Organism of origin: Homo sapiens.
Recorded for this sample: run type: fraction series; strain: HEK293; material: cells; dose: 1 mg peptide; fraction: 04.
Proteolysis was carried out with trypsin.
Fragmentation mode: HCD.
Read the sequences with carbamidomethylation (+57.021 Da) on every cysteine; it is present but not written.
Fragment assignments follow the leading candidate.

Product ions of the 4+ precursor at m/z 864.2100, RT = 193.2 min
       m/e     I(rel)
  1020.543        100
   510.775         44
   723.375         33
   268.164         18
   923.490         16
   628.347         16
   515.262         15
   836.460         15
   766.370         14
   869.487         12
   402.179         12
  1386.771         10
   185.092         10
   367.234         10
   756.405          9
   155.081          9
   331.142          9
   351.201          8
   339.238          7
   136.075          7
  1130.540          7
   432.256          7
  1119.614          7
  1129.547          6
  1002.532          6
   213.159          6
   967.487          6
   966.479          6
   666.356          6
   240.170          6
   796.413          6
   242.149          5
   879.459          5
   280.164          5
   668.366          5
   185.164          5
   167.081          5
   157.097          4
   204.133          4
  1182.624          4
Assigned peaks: 432.256 = y4, 666.356 = y6, 723.375 = y7, 836.460 = y8, 923.490 = y9, 1020.543 = y10, 510.775 = y10++, 1119.614 = y11, 1386.771 = y14, 331.142 = b3, 402.179 = b4, 515.262 = b5, 628.347 = b6, 756.405 = b7, 869.487 = b8, 1182.624 = b11, 1002.532 = y10-H2O, 155.081 = PG internal, 157.097 = PS-CO internal, 167.081 = PS-H2O internal, 185.092 = PS internal, 185.164 = LV-CO internal, 213.159 = LV internal, 242.149 = LQ internal, 268.164 = PGL internal, 367.234 = PGLV internal
Best match: AMQALLQIQQGLQTLQ(deam)TEAPGLVPSLGSFGISR
Certainty: 0.35
Also possible: AMQALLQIQQGLQ(deam)TLQTEAPGLVPSLGSFGISR - 0.35; AMQALLQIQQGLQTLQTEAPGLVPSLGSFGISR isolated at M+1 - 0.15